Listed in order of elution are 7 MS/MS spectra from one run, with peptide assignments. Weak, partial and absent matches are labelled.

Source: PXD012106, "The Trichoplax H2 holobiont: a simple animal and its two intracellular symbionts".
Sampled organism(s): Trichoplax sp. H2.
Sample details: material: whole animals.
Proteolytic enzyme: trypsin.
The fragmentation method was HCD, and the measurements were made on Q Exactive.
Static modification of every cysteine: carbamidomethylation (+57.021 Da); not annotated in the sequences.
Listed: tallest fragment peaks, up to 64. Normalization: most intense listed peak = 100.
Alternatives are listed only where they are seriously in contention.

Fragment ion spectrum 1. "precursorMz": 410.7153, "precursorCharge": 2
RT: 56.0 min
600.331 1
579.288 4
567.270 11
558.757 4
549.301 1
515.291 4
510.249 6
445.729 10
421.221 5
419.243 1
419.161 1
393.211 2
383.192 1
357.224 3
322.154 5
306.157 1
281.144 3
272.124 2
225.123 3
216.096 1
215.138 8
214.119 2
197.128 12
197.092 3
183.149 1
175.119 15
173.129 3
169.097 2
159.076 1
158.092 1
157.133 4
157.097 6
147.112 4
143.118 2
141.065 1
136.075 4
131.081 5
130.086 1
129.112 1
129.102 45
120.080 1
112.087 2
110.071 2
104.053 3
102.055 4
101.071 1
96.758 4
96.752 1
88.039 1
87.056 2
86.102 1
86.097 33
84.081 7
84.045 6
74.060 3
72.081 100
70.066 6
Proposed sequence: unknown

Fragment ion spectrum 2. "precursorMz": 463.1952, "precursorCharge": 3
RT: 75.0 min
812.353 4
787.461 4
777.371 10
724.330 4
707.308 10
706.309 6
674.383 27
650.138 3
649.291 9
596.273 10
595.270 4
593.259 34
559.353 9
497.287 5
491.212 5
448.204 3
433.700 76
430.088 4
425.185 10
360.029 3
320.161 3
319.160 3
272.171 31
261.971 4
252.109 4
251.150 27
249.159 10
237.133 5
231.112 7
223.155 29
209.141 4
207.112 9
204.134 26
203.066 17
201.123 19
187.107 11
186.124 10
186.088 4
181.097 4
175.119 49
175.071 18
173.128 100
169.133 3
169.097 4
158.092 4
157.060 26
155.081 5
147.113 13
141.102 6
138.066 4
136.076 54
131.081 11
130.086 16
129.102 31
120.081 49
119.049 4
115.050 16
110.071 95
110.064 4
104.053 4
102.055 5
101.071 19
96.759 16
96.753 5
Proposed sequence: SDGFDPYRCDR
Assignment confidence: 0.60
Other contenders: anything else [0.40]
Peaks accounted for: imm F (120.081); imm Y (136.076); y1-NH3 (158.092); a2 (175.071); y1 (175.119); b2 (203.066); y6-NH3 2+ (425.185); y6 2+ (433.700); y7 2+ (491.212); y9 2+ (593.259)

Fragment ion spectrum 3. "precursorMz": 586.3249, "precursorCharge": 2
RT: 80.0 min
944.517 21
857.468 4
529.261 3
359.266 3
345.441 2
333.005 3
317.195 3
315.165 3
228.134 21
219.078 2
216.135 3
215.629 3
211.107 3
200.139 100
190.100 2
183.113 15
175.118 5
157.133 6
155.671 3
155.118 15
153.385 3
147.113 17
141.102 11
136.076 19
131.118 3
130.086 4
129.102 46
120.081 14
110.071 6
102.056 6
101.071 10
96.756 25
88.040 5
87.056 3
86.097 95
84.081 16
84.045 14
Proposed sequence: NISGNNNVVLK
Assignment confidence: 0.50
Other contenders: anything else [0.50]
Peaks accounted for: imm K-NH3 (84.081); imm L/I (86.097); a1 (87.056); y1-H2O (129.102); y1-NH3 (130.086); y1 (147.113); a2 (200.139); b2-NH3 (211.107); b2 (228.134); b3 (315.165); y3 (359.266); y9 (944.517)

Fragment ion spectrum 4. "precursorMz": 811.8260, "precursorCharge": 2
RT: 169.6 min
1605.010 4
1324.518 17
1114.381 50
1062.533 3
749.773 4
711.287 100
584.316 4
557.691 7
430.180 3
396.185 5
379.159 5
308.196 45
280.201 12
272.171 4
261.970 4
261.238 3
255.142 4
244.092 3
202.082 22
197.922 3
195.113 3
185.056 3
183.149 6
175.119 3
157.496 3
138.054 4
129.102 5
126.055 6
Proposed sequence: unidentified

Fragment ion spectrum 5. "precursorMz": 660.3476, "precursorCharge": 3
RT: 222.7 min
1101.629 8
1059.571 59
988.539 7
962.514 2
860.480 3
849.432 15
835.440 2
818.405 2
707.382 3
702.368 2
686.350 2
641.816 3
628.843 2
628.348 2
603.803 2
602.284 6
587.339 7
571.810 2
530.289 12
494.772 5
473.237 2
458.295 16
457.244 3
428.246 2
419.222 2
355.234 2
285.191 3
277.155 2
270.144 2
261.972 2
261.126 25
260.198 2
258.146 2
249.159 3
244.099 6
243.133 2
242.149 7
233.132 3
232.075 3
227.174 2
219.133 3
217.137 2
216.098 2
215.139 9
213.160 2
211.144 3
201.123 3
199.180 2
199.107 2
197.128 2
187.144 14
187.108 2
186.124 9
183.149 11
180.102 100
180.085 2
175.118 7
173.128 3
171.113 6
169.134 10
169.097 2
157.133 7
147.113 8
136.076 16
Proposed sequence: unassigned
Seems to contain ions of: IM(+15.99)PLFDEPTLK/2 at m/z 660.35, with y1 (147.113); y2 (260.198); b2 (261.126); y4 (458.295); y5 (587.339); y6 (702.368); y7 (849.432); y8 (962.514); y9 (1059.571)

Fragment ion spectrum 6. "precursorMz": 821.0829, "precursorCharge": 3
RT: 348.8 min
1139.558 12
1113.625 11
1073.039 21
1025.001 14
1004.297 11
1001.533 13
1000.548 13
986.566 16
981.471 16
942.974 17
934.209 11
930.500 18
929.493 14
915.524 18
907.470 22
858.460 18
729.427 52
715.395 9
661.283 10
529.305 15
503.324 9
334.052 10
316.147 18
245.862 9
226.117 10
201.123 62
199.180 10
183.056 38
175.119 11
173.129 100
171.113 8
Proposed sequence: no peptide assigned

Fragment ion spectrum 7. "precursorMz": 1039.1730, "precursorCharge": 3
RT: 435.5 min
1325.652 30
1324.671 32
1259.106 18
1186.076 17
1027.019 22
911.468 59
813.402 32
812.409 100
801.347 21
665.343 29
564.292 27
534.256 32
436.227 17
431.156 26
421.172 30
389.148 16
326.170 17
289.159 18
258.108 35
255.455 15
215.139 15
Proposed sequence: none found